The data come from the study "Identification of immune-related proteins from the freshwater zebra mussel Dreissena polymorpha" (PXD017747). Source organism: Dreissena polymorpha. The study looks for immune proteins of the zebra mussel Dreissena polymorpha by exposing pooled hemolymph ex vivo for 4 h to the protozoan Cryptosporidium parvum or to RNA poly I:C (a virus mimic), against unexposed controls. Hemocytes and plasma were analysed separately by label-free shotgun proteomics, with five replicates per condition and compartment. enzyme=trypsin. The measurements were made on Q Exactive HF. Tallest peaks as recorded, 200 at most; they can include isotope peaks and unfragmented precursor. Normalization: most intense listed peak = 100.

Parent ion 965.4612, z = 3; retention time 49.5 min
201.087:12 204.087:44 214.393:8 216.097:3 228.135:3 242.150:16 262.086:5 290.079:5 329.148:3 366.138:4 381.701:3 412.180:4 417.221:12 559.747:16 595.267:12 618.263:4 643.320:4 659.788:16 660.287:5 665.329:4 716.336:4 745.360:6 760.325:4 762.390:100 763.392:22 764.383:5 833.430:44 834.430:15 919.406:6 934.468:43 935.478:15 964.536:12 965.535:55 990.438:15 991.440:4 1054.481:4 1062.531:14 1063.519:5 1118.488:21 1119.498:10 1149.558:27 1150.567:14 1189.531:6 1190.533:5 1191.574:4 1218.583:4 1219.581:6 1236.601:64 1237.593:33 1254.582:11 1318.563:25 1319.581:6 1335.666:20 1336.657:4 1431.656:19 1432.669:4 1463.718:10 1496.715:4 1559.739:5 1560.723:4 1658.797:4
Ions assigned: {"417.221": "y3", "665.329": "y5", "762.390": "y6", "381.701": "y6(2+)", "833.430": "y7", "934.468": "y8", "1062.531": "y9", "1149.558": "y10", "1236.601": "y11", "1335.666": "y12", "1463.718": "y13", "201.087": "b2", "643.320": "b7", "919.406": "b9", "990.438": "b10", "1118.488": "b11", "559.747": "b11(2+)", "1189.531": "b12", "595.267": "b12(2+)", "1318.563": "b13", "659.788": "b13(2+)", "1431.656": "b14", "716.336": "b14(2+)", "1559.739": "b15", "1658.797": "b16", "745.360": "y6-NH3", "1218.583": "y11-H2O", "1219.581": "y11-NH3", "412.180": "b5-H2O", "216.097": "int. SQ", "228.135": "int. QV", "242.150": "int. LQ", "329.148": "int. EAQ", "660.287": "b13(2+) M+1", "763.392": "y6 M+1", "834.430": "y7 M+1", "935.478": "y8 M+1", "991.440": "b10 M+1", "1119.498": "b11 M+1", "1150.567": "y10 M+1", "1190.533": "b12 M+1", "1237.593": "y11 M+1", "1432.669": "b14 M+1"}
Leading candidate: AESAAGRM[Oxidation]EAQAELQVSSQTAPTFNQR (confident, 99%)
Modified residues: oxidation on M8; Formula: C118H192N38O45S; Theoretical neutral mass: 2893.3624 Da; Explained intensity: 78%; Bond coverage: 17 of 26; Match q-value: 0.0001; Neutral mass: 2893.362 Da; Residues whose order the peaks leave open: A1-E2, S3-R7, M8-E9, T23-F24, N25-R27